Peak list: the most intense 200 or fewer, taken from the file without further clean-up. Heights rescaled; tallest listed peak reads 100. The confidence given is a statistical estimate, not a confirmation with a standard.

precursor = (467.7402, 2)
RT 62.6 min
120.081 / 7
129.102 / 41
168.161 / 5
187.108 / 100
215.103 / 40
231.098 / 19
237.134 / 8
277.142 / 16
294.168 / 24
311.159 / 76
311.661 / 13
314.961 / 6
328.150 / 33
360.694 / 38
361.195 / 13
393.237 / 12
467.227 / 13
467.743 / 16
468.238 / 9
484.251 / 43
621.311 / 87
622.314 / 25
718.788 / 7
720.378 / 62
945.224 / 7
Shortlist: {"DVVHRPPD": "high, 99%"}
Mods: none
Calculated monoisotopic mass: 933.4668 Da
Intensity explained: 84%
Bonds covered: 5 of 7
Order taken from the database: D1-V2, P7-D8
Peaks accounted for: 187.108 is a2+ | 215.103 is b2+ | 231.098 is y2+ | 237.134 is VH internal | 294.168 is HR internal | 311.159 is y5++ | 311.661 is y5++ isotope | 328.150 is y3+ | 360.694 is y6++ | 361.195 is y6++ isotope | 393.237 is VHR internal | 467.743 is prec++ | 484.251 is y4+ | 621.311 is y5+ | 622.314 is y5+ isotope | 720.378 is y6+

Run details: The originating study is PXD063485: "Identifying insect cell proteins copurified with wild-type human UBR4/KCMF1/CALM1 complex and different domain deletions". Sample origin: Trichoplusia ni. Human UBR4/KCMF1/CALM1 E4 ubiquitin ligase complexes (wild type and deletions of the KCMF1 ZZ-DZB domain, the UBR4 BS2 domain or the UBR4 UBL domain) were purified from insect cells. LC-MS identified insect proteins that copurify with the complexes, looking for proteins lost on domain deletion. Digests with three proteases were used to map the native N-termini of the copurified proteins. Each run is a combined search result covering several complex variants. Recorded for this sample: strain: High Five cells; material: purified recombinant human UBR4/KCMF1/CALM1 complex with copurified insect proteins; extract: HisTrap affinity and size-exclusion purification. Proteolytic enzyme: Asp-N. Mass spectrometer: Orbitrap Exploris 480. Fragmentation method: HCD.